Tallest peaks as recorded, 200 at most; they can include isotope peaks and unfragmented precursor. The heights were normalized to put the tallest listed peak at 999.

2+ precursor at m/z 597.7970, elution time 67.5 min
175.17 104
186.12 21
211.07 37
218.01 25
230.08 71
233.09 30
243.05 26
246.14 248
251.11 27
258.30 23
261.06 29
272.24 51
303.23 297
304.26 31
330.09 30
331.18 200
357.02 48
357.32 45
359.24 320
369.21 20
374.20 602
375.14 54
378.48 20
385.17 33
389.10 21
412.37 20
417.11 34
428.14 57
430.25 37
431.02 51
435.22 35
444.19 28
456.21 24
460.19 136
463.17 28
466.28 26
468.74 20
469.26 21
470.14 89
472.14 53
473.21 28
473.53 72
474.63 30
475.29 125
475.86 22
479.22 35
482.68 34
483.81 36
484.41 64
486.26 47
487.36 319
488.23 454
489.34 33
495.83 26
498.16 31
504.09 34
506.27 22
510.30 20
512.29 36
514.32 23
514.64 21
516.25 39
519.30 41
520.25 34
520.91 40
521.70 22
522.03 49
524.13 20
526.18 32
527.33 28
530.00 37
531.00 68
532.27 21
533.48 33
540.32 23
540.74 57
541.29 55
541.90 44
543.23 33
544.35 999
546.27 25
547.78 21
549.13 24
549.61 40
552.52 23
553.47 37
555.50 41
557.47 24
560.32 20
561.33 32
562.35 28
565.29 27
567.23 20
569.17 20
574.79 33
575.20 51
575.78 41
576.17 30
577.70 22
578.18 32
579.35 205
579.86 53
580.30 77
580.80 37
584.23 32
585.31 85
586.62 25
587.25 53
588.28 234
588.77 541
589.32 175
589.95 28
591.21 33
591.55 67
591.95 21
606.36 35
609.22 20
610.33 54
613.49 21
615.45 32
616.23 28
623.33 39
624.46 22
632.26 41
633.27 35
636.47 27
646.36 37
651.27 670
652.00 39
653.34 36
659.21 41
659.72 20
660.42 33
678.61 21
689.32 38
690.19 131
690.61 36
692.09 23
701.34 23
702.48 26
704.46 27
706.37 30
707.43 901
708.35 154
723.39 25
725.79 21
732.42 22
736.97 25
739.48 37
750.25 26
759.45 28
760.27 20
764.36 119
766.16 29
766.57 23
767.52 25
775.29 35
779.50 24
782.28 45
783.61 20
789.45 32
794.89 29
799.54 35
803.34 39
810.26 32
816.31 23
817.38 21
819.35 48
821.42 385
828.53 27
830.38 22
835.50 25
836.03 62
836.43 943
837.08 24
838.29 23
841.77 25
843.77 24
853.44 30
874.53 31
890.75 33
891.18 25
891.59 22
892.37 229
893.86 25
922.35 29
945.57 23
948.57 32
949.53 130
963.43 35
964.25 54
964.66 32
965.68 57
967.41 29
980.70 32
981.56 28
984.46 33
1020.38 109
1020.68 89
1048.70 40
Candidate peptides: {"GGMIEYGLAQR": "99%"}
PTMs: none
Mass error: -5.7 ppm
Bond coverage: 8 of 10
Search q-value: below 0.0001
Organism: Prymnesium parvum
Peaks accounted for:
mz,ion
544.35,y5
836.43,y7
707.43,y6
651.27,b6
374.20,y3
588.77,precursor-H2O(2+)
488.23,b5
821.42,b8
359.24,b4
487.36,y4
303.23,y2
246.14,b3
892.37,b9
331.18,a4
708.35,b7
949.53,y8
475.29,y8(2+)
1020.38,b10
175.17,y1
470.14,b5-H2O
375.14,y3 isotope
489.34,b5 isotope

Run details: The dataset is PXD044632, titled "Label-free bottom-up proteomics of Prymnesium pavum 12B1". This sample is of Prymnesium parvum origin. Sample details: strain: 12B1; material: lyophilized cell pellet; extract: tryptic peptides (urea/SDS lysate). Digestion was done with trypsin. Mass spectrometer: Orbitrap Fusion. Fragmentation method: CID. MS2 resolution: low (0.5 m/z tolerance).